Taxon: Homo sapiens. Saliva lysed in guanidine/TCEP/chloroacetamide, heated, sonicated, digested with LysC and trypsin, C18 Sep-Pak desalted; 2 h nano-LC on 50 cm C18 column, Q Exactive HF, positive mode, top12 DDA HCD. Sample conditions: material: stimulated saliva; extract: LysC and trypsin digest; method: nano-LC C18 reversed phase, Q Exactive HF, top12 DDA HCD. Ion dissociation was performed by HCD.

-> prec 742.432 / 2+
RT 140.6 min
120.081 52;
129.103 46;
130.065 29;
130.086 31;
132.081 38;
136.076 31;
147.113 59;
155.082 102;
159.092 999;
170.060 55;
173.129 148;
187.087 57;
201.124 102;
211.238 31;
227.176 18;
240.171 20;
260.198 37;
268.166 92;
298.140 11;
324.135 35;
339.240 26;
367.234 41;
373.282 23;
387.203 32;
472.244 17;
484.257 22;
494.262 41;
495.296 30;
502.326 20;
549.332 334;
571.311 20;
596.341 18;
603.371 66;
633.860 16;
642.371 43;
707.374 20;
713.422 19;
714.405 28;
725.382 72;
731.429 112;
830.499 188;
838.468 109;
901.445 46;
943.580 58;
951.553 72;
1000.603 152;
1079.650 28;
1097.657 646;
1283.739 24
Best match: SLWPGIVQTELLK (very high, 99%)
Theoretical neutral mass: 1482.8446 Da
Matched intensity: 82%
From protein: Dehydrogenase/reductase SDR family member 1 (DHRS1, Q96LJ7)
Protein positions: 190-202
Residues whose order the peaks leave open: S1-L2
Peak annotations:
120.081 52 <unknown>;
129.103 46 <y_1-H2O>;
130.065 29 <unknown>;
130.086 31 <y_1-NH3>;
132.081 38 <unknown>;
136.076 31 <unknown>;
147.113 59 <y_1>;
155.082 102 <int PG>;
159.092 999 <immonium W>;
170.060 55 <unknown>;
173.129 148 <a_2>;
187.087 57 <unknown>;
201.124 102 <b_2>;
211.238 31 <unknown>;
227.176 18 <int LL>;
240.171 20 <unknown>;
260.198 37 <y_2>;
268.166 92 <int PGI>;
298.140 11 <unknown>;
324.135 35 <unknown>;
339.240 26 <unknown>;
367.234 41 <int PGIV>;
373.282 23 <y_3>;
387.203 32 <b_3>;
472.244 17 <int QTEL>;
484.257 22 <b_4>;
494.262 41 <unknown>;
495.296 30 <int PGIVQ>;
502.326 20 <y_4>;
549.332 334 <y_10(2+)>;
571.311 20 <unknown>;
596.341 18 <int PGIVQT>;
603.371 66 <y_5>;
633.860 16 <y_11-NH3(2+)>;
642.371 43 <y_11(2+)>;
707.374 20 <unknown>;
713.422 19 <y_6-H2O>;
714.405 28 <y_6-NH3>;
725.382 72 <unknown>;
731.429 112 <y_6>;
830.499 188 <y_7>;
838.468 109 <unknown>;
901.445 46 <unknown>;
943.580 58 <y_8>;
951.553 72 <unknown>;
1000.603 152 <y_9>;
1079.650 28 <y_10-H2O>;
1097.657 646 <y_10>;
1283.739 24 <y_11>